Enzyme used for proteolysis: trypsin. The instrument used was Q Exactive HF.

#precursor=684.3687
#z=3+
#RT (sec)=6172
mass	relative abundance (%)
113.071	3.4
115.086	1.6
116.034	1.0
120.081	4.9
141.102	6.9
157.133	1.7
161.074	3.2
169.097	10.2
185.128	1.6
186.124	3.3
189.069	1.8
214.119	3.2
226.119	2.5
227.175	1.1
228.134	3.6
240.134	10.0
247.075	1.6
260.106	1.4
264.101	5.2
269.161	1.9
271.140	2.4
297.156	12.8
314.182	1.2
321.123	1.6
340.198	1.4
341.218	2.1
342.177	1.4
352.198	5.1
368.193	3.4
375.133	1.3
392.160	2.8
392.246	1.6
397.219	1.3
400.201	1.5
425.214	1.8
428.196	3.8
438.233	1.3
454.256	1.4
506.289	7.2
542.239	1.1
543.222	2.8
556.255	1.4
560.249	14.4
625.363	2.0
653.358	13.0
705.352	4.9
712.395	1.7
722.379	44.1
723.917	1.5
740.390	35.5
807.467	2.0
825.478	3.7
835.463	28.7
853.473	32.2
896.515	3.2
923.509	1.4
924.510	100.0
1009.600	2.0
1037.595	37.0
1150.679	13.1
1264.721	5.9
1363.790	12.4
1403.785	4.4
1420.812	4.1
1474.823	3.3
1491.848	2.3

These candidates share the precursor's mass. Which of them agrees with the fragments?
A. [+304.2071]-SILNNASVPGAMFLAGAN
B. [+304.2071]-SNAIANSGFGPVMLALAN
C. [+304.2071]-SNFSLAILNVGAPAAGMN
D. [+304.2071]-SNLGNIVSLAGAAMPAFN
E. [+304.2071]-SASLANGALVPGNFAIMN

It's C: [+304.2071]-SNFSLAILNVGAPAAGMN. Matching b and y ions: 1 for A, 2 for B, 16 for C, 2 for D and 2 for E.

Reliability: 99%
Matched peaks:
- y2+, 264.101
- y3+, 321.123
- y4+, 392.160
- y6+, 560.249
- b1+, 392.246
- b2+, 506.289
- b3+, 653.358
- b4+, 740.390
- b5+, 853.473
- b6+, 924.510
- b7+, 1037.595
- b8+, 1150.679
- b9+, 1264.721
- b10+, 1363.790
- b11+, 1420.812
- b12+, 1491.848
- y1-NH3+, 116.034
- y2-NH3+, 247.075
- y4-NH3+, 375.133
- y6-NH3+, 543.222
- b4-H2O+, 722.379
- b5-H2O+, 835.463
- b11-NH3+, 1403.785
- b12-NH3+, 1474.823
- a3+, 625.363
- a4+, 712.395
- a5+, 825.478
- a6+, 896.515
- a7+, 1009.600
- internal-AP-CO, 141.102
- internal-LA-CO, 157.133
- internal-GM-CO, 161.074
- internal-AP, 169.097
- internal-LA, 185.128
- internal-NV-CO, 186.124
- internal-GM, 189.069
- internal-NV, 214.119
- internal-GAP, 226.119
- internal-IL, 227.175
- internal-LN, 228.134
- internal-APA, 240.134
- internal-AGM, 260.106
- internal-NVG, 271.140
- internal-GAPA, 297.156
- internal-ILN, 341.218
- internal-NVGA, 342.177
- internal-PAAGM, 428.196
- Imm-F, 120.081